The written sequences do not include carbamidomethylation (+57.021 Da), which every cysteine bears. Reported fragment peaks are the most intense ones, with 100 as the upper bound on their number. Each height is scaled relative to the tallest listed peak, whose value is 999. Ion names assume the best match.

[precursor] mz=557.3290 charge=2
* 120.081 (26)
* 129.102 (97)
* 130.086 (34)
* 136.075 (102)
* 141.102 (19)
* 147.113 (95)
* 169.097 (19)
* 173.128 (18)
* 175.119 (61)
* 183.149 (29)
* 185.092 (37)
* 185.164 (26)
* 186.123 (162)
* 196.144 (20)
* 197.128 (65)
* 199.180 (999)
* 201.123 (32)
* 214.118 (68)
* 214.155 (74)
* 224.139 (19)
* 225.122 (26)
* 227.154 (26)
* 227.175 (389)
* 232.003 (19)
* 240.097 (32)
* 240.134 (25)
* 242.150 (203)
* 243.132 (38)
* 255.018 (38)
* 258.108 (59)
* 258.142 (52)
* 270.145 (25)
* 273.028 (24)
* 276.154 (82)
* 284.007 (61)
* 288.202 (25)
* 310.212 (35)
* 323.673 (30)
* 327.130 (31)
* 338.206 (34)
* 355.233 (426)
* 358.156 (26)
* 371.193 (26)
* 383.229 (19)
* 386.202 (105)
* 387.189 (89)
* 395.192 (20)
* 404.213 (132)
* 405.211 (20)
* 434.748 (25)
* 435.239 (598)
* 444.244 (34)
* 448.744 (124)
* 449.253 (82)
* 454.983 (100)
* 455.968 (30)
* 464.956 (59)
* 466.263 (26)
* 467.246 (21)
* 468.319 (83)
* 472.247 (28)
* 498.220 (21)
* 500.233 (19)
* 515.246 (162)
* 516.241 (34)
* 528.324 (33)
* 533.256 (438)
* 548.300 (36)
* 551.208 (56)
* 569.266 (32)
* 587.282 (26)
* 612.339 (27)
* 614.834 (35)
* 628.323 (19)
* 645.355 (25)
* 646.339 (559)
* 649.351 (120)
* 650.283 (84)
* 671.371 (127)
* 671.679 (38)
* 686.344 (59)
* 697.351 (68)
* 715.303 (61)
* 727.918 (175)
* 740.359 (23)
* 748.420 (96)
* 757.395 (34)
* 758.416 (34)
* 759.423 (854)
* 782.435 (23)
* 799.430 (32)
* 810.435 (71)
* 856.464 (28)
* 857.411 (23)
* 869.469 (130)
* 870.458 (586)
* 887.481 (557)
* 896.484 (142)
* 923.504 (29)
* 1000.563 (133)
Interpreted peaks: a2 at 199.180, y6 at 759.423, y7-18^2 at 435.239, y7-17 at 870.458, y5 at 646.339, y7 at 887.481, y4 at 533.256, b3 at 355.233, b2 at 227.175, LQ internal at 242.150, y4-18 at 515.246, y8 at 1000.563, y3 at 404.213, y7-18 at 869.469, y3-18 at 386.202, y1-18 at 129.102, y1 at 147.113, y3-17 at 387.189, b4 at 468.319, y2 at 276.154, LQ-28 internal at 214.155, EQ internal at 258.108, y2-18 at 258.142, IE internal at 243.132, y1-17 at 130.086, y7^2 at 444.244, b3-17 at 338.206, EQ-18 internal at 240.097, y5^2 at 323.673, IE-18 internal at 225.122, IEQ internal at 371.193, y5-18 at 628.323, IEQQ[+0.9840] internal at 500.233
Ranked matches:
1) LLQLIEQQ[+0.9840]K	98%
Mods: deamidation on Q8
Explained intensity: 69%
Cleavages seen: 8 of 8
Neutral mass: 1112.643 Da

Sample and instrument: The sample was obtained from Homo sapiens. Protease used: trypsin. The peptide ions were fragmented by HCD.